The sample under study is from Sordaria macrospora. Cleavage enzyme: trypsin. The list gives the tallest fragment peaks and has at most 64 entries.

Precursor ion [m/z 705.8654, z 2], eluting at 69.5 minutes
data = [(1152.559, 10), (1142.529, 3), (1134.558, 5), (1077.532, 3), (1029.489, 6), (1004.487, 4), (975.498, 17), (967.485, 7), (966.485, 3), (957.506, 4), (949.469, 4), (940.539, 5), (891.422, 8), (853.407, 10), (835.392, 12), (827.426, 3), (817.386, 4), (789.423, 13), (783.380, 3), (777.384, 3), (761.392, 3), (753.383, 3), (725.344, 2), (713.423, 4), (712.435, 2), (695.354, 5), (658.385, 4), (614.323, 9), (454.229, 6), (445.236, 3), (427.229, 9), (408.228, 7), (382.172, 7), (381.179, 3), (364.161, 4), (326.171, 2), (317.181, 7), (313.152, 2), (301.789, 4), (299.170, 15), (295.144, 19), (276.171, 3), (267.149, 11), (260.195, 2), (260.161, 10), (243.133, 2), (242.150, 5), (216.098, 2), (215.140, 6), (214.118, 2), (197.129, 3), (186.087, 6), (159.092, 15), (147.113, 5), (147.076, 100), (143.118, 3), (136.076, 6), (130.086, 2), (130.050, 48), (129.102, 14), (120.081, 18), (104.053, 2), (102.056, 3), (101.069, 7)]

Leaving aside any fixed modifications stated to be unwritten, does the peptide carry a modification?
None.

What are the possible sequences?
TGPGSPLDGAIQGLQ - confident, 99%

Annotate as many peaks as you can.
147.08 y(1), 130.05 y(1)-NH3, 295.14 b(4)-H2O, 299.17 y(3)-H2O, 835.39 b(10)-H2O, 853.41 b(10), 260.16 y(2), 427.23 y(4)-H2O, 101.07 imm. Q, 382.17 b(5)-H2O, 317.18 y(3), 454.23 int(PLDGA), 186.09 int(QG), 242.15 y(2)-H2O, 1134.56 b(13)-NH3, 445.24 y(4), 966.49 b(11), 1077.53 b(12)-NH3, 326.17 int(PLD), 313.15 b(4), 725.34 b(8), 243.13 y(2)-NH3

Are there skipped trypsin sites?
Missed sites: 0.